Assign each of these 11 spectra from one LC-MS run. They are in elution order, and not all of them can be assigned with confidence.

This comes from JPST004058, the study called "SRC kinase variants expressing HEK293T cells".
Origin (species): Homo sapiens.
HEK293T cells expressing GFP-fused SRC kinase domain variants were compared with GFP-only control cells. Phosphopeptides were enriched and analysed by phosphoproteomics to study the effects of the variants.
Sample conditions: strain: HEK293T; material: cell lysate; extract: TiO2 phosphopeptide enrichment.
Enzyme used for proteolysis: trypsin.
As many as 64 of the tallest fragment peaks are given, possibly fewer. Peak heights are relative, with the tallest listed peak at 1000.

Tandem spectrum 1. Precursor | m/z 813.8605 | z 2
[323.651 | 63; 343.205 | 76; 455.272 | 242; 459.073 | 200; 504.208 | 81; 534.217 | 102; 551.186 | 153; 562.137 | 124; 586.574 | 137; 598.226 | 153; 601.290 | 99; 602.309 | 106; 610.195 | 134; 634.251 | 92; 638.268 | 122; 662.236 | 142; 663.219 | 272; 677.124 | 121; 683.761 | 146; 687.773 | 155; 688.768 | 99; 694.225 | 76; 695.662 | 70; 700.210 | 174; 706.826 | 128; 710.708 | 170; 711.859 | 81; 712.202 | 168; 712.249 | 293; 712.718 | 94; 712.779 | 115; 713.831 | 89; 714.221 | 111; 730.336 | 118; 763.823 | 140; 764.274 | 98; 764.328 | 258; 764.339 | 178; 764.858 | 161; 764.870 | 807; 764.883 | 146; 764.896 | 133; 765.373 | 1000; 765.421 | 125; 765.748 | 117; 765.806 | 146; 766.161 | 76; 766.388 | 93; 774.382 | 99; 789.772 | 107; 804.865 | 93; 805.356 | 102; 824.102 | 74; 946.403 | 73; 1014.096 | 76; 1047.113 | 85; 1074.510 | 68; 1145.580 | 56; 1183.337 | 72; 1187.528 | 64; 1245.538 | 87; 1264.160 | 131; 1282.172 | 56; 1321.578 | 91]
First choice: RKTS(+79.97)QSEEEEAPR [0.70] or RKT(+79.97)SQSEEEEAPR [0.10] or RKTSQS(+79.97)EEEEAPR [0.05]
The doubt is over which residue is modified.
Ions assigned (top candidate): 343.205 is y3, 455.272 is b4-H3PO4, 601.290 is y5, 634.251 is b10-NH3^2+, 730.336 is y6, 764.870 is precursor-H3PO4^2+, 765.373 is precursor-H3PO4^2+ M+1, 804.865 is precursor-H2O^2+, 805.356 is precursor-NH3^2+, 946.403 is y8

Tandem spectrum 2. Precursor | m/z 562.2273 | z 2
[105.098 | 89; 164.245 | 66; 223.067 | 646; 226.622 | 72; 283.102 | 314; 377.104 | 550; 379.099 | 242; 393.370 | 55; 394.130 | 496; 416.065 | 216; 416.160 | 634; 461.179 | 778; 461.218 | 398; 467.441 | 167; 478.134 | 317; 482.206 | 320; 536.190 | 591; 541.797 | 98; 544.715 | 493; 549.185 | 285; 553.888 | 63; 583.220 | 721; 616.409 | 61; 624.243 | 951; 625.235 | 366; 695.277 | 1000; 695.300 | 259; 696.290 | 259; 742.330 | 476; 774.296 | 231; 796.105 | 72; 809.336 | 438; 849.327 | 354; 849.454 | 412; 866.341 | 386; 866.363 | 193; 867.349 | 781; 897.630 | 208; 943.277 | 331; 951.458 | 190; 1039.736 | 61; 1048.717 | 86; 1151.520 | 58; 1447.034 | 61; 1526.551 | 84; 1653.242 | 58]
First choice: EQGNAYY(+79.97)AK [0.99]
PTMs: phosphorylation on Y7; Monoisotopic mass: 1122.4383 Da; Intensity explained: 30%; Order not fixed by the main ion series: E1-Q2, Y7-K9
Ions assigned: 461.179 is y3, 478.134 is AYY(+79.97) internal, 482.206 is b5-H2O, 624.243 is y4, 695.277 is y5, 809.336 is y6, 849.327 is y7-NH3, 866.341 is y7

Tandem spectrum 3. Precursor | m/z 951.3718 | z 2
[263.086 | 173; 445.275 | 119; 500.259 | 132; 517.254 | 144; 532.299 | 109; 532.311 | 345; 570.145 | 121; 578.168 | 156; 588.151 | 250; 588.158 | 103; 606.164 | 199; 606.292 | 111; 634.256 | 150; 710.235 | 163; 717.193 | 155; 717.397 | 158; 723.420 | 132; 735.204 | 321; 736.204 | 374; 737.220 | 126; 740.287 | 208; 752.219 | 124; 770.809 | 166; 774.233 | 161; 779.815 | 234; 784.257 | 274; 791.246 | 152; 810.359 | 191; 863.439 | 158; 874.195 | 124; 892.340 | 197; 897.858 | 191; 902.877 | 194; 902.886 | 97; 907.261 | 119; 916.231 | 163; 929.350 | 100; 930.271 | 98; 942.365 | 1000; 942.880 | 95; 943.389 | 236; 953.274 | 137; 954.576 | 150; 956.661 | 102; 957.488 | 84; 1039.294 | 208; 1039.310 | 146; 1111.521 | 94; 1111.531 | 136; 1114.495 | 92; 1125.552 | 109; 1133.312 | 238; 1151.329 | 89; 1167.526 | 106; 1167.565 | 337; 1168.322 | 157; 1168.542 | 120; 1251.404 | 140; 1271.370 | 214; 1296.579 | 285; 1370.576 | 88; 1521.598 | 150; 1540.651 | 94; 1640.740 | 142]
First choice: TC(+57.02)TY(+79.97)EGC(+57.02)SETTSQVAK [0.90]
PTMs: carbamidomethylation on C2, phosphorylation on Y4 and carbamidomethylation on C7; Monoisotopic mass: 1900.7220 Da; Intensity explained: 34%; Order not fixed by the main ion series: T1-Y4, G6-S8, Q13-K16
Ions assigned: 445.275 is y4, 532.311 is y5, 578.168 is a4, 588.151 is b4-H2O, 606.164 is b4, 717.193 is b5-H2O, 735.204 is b5, 863.439 is y8, 892.340 is y15-NH3^2+, 942.365 is precursor-H2O^2+, 1039.294 is b8, 1167.526 is y11, 1168.322 is b9, 1296.579 is y12, 1521.598 is y13-H2O

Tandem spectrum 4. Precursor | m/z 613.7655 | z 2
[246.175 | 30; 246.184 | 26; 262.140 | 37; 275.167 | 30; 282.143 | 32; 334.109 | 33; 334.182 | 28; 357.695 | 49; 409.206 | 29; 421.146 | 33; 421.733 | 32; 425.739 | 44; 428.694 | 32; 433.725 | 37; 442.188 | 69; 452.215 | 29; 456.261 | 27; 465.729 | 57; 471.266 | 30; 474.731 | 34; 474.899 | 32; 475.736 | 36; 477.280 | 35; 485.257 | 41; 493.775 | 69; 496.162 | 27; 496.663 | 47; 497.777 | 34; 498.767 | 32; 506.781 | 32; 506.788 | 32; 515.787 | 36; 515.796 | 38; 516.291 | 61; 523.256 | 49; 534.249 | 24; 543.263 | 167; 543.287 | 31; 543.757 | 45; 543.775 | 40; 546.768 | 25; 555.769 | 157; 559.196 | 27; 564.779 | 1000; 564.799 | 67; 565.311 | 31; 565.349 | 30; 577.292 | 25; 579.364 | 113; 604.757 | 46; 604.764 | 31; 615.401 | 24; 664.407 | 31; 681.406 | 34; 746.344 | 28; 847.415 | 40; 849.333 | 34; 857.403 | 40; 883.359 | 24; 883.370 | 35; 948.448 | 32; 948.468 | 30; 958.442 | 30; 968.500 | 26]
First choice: T(+79.97)PTST(+79.97)PVHVK [0.50] or T(+79.97)PTS(+79.97)TPVHVK [0.45]
The doubt is over which residue is modified.
Ions assigned (top candidate): 246.184 is y2, 282.143 is b3-H3PO4, 425.739 is y8-H3PO4^2+, 442.188 is b8-H3PO4^2+, 465.729 is y8-H2O^2+, 474.731 is y8^2+, 523.256 is y9^2+, 564.779 is precursor-H3PO4^2+, 579.364 is y5, 604.757 is precursor-H2O^2+, 847.415 is y7, 883.370 is b8-H3PO4, 948.448 is y8

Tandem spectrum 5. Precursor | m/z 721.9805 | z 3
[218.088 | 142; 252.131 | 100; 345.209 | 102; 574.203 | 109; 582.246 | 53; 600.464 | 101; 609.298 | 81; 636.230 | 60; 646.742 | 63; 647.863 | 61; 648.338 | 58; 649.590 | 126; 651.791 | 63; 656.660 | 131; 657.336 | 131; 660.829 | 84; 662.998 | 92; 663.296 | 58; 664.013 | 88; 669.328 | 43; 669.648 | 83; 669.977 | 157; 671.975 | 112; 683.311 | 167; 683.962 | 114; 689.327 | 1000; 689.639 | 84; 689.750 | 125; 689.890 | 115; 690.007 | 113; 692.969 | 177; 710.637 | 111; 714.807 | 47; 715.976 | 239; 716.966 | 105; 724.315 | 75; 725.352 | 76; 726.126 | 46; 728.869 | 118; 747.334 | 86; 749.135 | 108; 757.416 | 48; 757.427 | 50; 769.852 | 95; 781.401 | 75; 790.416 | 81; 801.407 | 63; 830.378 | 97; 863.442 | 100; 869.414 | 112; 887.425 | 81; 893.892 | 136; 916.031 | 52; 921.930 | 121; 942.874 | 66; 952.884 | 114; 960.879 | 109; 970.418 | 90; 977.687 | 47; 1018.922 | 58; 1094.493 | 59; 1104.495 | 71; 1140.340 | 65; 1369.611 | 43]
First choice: S(+79.97)HSLS(+79.97)PTHREDGQNITPK [0.50] or SHS(+79.97)LS(+79.97)PTHREDGQNITPK [0.35] or another sequence or form [0.15]
The doubt is over which residue is modified.
Ions assigned (top candidate): 345.209 is y3, 574.203 is b5-H3PO4, 646.742 is b10^2+, 715.976 is precursor-H2O^3+, 757.416 is y7, 830.378 is y14^2+, 960.879 is b16^2+

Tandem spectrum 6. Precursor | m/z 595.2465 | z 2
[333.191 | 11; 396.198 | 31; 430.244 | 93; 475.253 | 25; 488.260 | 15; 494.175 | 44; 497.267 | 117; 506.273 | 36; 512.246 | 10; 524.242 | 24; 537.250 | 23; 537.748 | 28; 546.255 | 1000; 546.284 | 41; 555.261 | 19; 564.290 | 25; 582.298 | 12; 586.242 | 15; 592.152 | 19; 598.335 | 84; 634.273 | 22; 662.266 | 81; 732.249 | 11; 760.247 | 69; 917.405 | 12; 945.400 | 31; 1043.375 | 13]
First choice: S(+79.97)RTS(+79.97)PAPWK [0.75] or SRT(+79.97)S(+79.97)PAPWK [0.20]
The doubt is over which residue is modified.
Ions assigned (top candidate): 333.191 is y2, 430.244 is y3, 494.175 is b4-H3PO4, 546.255 is precursor-H3PO4^2+, 586.242 is precursor-H2O^2+, 592.152 is b4, 598.335 is y5, 662.266 is b6-H3PO4, 732.249 is a6, 760.247 is b6, 945.400 is b8-H3PO4, 1043.375 is b8

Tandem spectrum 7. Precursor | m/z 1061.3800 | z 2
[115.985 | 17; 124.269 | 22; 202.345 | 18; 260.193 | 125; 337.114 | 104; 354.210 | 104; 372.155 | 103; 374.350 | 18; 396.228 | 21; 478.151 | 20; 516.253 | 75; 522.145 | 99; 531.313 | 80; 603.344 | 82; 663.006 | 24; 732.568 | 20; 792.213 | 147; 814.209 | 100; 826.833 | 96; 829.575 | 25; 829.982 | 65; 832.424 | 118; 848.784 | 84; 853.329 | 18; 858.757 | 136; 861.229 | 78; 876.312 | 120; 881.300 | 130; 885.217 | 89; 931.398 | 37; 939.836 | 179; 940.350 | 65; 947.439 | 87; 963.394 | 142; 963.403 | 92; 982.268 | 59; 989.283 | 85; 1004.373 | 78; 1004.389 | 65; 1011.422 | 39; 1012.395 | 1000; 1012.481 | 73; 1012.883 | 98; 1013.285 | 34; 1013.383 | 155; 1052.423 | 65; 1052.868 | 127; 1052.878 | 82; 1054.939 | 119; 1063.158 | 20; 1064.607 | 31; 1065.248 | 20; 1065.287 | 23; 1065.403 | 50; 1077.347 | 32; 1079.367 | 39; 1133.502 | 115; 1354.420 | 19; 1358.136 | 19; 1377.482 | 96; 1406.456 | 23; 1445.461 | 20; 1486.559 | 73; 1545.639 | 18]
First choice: DQQPS(+79.97)GS(+79.97)EGEDDDAEAALK [0.90]
PTMs: phosphorylation on S5 and phosphorylation on S7; Monoisotopic mass: 2120.7460 Da; Intensity explained: 39%; Order not fixed by the main ion series: D1-Q2, P4-S5, G6-E8, G9-E10, D11-A14, E15-A17, L18-K19
Ions assigned: 260.193 is y2, 372.155 is b3, 531.313 is y5, 826.833 is y16-H3PO4^2+, 939.836 is y17^2+, 947.439 is y9, 989.283 is b8, 1012.395 is precursor-H3PO4^2+, 1052.868 is precursor-NH3^2+, 1077.347 is b10-H3PO4, 1133.502 is y11, 1486.559 is y14

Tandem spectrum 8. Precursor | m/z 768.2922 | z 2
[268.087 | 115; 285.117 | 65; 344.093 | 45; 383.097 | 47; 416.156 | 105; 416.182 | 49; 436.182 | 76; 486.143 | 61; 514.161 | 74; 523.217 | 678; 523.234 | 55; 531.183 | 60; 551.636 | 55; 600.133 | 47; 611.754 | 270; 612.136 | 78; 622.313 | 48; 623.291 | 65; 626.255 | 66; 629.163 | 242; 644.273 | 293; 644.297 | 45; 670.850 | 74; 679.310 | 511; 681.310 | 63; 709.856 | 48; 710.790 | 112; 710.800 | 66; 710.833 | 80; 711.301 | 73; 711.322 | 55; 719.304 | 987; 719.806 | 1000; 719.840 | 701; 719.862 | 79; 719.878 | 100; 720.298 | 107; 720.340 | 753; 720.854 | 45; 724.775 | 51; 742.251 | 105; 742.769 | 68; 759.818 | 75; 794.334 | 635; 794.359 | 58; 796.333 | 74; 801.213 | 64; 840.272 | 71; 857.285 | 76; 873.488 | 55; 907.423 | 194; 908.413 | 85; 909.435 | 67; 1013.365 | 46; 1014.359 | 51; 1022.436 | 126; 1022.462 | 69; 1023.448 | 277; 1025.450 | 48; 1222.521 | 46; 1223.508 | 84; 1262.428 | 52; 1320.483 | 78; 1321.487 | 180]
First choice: SQS(+79.97)MDIDGVSC(+57.02)EK [0.99]
PTMs: phosphorylation on S3 and carbamidomethylation on C11; Monoisotopic mass: 1534.5681 Da; Intensity explained: 56%; Order not fixed by the main ion series: G8-V9, C11-K13
Ions assigned: 285.117 is b3-H3PO4, 383.097 is b3, 416.156 is b4-H3PO4, 436.182 is y3, 523.217 is y4, 531.183 is b5-H3PO4, 611.754 is y11-H3PO4^2+, 612.136 is b5-NH3, 629.163 is b5, 644.273 is b6-H3PO4, 679.310 is y6, 719.304 is precursor-H3PO4^2+, 719.806 is precursor-H3PO4^2+ M+1, 724.775 is y12^2+, 742.251 is b6, 794.334 is y7, 857.285 is b7, 907.423 is y8, 1013.365 is b9, 1022.436 is y9, 1222.521 is y11-H3PO4, 1320.483 is y11

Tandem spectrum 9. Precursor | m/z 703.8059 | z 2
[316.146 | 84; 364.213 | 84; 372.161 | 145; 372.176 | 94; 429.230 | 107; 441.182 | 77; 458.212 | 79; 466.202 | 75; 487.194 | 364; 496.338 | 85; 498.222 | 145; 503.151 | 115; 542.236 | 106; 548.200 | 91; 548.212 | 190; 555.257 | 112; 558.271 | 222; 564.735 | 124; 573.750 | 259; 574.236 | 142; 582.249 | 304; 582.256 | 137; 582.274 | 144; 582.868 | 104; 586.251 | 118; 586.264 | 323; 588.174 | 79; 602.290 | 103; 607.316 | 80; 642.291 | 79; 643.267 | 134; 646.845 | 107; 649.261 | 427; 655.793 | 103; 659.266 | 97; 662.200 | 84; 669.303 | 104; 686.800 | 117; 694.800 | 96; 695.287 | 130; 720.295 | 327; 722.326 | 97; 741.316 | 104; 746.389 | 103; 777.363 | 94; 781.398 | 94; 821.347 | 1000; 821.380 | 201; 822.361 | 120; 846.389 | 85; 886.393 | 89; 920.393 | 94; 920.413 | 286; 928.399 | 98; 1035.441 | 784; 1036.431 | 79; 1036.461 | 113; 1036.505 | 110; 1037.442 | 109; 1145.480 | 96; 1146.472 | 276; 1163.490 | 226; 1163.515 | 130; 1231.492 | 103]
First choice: GWQDVTATSAY(+79.97)K [0.99]
PTMs: phosphorylation on Y11; Monoisotopic mass: 1405.5915 Da; Intensity explained: 50%; Order not fixed by the main ion series: G1-W2, S9-K12
Ions assigned: 487.194 is b4, 503.151 is TSAY(+79.97) internal, 548.212 is y4, 558.271 is a5, 582.256 is y10^2+, 586.264 is b5, 649.261 is y5, 669.303 is b6-H2O, 694.800 is precursor-H2O^2+, 695.287 is precursor-NH3^2+, 720.295 is y6, 741.316 is b7-NH3, 821.347 is y7, 920.413 is y8, 1035.441 is y9, 1145.480 is y10-H2O, 1146.472 is y10-NH3, 1163.490 is y10

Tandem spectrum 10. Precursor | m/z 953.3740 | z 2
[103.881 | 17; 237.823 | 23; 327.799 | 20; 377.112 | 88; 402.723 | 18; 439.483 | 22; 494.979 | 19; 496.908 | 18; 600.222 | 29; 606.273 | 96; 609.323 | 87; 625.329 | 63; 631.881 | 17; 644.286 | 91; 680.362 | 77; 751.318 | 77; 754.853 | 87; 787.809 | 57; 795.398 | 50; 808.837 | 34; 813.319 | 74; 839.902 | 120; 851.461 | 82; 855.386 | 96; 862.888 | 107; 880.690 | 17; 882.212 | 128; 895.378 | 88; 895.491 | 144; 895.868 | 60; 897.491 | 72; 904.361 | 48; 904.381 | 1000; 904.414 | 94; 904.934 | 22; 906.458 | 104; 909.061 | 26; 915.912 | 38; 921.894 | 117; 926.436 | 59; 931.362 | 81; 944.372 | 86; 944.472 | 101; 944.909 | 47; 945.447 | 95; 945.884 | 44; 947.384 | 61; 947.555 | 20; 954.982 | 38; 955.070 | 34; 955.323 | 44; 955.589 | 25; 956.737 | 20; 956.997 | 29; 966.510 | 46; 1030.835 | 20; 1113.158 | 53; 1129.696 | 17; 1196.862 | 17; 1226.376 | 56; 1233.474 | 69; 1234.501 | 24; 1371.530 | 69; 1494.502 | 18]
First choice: T(+79.97)RTSSEAS(+79.97)MDAAYLDK [0.35] or TRTSS(+79.97)EAS(+79.97)MDAAYLDK [0.20] or TRTS(+79.97)SEAS(+79.97)MDAAYLDK [0.15] or TRT(+79.97)SSEAS(+79.97)MDAAYLDK [0.10] or another sequence or form [0.20]
The doubt is over which residue is modified.
Ions assigned (top candidate): 600.222 is b11-H3PO4^2+, 609.323 is y5, 680.362 is y6, 795.398 is y7, 813.319 is b7, 904.381 is precursor-H3PO4^2+, 926.436 is y8, 944.372 is precursor-H2O^2+, 1226.376 is b10

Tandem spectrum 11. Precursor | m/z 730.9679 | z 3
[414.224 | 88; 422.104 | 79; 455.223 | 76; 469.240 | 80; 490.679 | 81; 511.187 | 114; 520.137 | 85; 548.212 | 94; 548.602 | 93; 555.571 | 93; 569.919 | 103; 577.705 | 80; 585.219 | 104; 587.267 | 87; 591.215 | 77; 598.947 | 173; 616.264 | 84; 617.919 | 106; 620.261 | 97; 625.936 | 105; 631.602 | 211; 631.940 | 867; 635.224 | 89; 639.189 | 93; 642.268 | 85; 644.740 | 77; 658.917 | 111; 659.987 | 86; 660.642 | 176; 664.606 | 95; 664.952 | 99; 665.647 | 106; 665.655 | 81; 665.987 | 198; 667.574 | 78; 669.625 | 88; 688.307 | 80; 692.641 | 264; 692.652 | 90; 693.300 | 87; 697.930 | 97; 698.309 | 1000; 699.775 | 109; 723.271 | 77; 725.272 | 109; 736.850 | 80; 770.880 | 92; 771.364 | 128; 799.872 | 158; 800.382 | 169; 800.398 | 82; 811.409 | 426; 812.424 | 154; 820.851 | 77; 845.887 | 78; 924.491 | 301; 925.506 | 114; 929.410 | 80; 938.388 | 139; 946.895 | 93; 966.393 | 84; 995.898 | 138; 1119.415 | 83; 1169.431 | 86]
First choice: SLS(+79.97)QGS(+79.97)TNSNMLDVQGGAHK [0.35] or SLS(+79.97)QGSTNS(+79.97)NMLDVQGGAHK [0.15] or SLS(+79.97)QGST(+79.97)NSNMLDVQGGAHK [0.10] or SLSQGS(+79.97)TNS(+79.97)NMLDVQGGAHK [0.05] or another sequence or form [0.35]
The doubt is over which residue is modified.
Ions assigned (top candidate): 455.223 is b5-H3PO4, 698.309 is precursor-H3PO4^3+, 723.271 is b7-H3PO4, 811.409 is y8, 924.491 is y9, 946.895 is y18-H3PO4^2+, 995.898 is y18^2+, 1169.431 is b11-H3PO4